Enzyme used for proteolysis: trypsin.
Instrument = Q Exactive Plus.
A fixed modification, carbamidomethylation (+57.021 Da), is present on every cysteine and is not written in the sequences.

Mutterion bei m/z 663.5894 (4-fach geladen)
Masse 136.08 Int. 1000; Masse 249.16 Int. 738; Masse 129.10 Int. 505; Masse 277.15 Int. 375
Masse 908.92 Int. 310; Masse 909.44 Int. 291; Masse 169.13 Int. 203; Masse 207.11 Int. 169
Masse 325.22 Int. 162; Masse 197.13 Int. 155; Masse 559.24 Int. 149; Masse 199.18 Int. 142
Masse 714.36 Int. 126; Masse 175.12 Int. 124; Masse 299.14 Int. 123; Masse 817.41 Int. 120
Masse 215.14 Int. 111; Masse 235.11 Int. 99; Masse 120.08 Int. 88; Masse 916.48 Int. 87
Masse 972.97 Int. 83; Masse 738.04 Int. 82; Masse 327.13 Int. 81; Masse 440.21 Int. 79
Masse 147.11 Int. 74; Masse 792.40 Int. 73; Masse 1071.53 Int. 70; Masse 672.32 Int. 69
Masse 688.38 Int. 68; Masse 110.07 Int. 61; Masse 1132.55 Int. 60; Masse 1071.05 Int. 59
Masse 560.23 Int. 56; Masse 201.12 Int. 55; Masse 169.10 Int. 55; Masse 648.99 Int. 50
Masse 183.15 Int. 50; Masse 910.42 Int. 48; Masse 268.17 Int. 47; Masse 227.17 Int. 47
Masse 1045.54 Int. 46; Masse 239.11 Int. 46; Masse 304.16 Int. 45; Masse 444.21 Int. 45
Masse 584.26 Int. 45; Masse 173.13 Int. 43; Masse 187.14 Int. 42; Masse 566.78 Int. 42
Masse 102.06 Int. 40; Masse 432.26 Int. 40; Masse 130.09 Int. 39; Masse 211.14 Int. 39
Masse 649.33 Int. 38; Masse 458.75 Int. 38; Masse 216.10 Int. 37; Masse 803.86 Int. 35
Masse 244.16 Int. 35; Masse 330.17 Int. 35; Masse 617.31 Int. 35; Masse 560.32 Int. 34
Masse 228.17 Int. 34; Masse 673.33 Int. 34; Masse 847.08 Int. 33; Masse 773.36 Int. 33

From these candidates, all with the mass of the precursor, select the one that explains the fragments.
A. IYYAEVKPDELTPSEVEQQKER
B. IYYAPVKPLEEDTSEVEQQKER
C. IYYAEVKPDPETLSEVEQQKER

B
The counts of b and y ions that match are 17 for A, 22 for B and 17 for C.

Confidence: 0.99
Peak labels:
m/z 175.12: y1
m/z 304.16: y2
m/z 432.26: y3
m/z 560.32: y4
m/z 688.38: y5
m/z 817.41: y6
m/z 916.48: y7
m/z 458.75: y7(2+)
m/z 1045.54: y8
m/z 1132.55: y9
m/z 566.78: y9(2+)
m/z 617.31: y10(2+)
m/z 803.86: y13(2+)
m/z 908.92: y15(2+)
m/z 972.97: y16(2+)
m/z 648.99: y16(3+)
m/z 1071.05: y18(2+)
m/z 714.36: y18(3+)
m/z 738.04: y19(3+)
m/z 792.40: y20(3+)
m/z 277.15: b2
m/z 440.21: b3
m/z 909.44: b16-NH3(2+)
m/z 249.16: a2
m/z 169.10: int AP
m/z 169.13: int PV-CO
m/z 183.15: int PL-CO
m/z 197.13: int PV
m/z 207.11: int YA-CO
m/z 211.14: int PL
m/z 228.17: int VK
m/z 235.11: int YA
m/z 268.17: int APV
m/z 325.22: int PVK
m/z 327.13: int YY
m/z 584.26: int PLEED
m/z 102.06: imm E
m/z 136.08: imm Y